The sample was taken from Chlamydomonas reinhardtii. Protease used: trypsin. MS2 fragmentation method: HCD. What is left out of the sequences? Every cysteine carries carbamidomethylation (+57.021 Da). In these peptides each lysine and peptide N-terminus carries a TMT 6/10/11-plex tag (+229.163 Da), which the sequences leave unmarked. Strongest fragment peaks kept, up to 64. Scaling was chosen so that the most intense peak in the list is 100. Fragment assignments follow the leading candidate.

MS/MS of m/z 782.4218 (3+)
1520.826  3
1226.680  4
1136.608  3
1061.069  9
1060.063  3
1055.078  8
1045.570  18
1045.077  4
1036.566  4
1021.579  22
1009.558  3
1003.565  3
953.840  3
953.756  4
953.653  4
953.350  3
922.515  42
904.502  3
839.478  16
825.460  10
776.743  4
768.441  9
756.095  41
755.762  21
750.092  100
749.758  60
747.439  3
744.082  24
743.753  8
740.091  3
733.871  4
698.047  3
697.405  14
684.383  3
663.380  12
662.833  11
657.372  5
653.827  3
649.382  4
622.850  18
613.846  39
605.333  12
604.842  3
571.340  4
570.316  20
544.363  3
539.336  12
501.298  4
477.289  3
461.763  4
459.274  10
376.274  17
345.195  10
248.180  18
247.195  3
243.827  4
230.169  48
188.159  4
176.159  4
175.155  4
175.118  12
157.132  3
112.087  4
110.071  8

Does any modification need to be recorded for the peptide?
Yes, report phosphorylation on S3.

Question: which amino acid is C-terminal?
K = lysine.

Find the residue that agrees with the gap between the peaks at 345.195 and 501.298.
Taking the difference yields 156.103, in agreement with arginine (R), residue mass 156.101.

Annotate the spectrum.
376.274,y1
539.336,y2
697.405,y4
768.441,y5
825.460,y6
922.515,y7
461.763,y7 2+
1021.579,y8
1136.608,y9
747.439,y10 2+
839.478,y12 2+
345.195,b1
501.298,b2
662.833,b7 2+
904.502,y7-H2O
1003.565,y8-H2O
570.316,b3-H3PO4
1226.680,b7-H3PO4
613.846,b7-H3PO4 2+
653.827,b7-H2O 2+
663.380,b8-H3PO4 2+
749.758,p-H3PO4 3+
776.743,p-NH3 3+
657.372,internal PSKD
112.087,imm(R-NH3)
230.169,cleaved tag
750.092,p-H3PO4 3+ M+1

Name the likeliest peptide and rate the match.
DRS(+79.97)PSKDVPGAGTYK, probability 98%

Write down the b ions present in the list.
b1, b2 and b7.

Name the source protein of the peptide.
Uncharacterized protein (CHLRE_06g261900v5, A8HXB8), residues 187 to 201.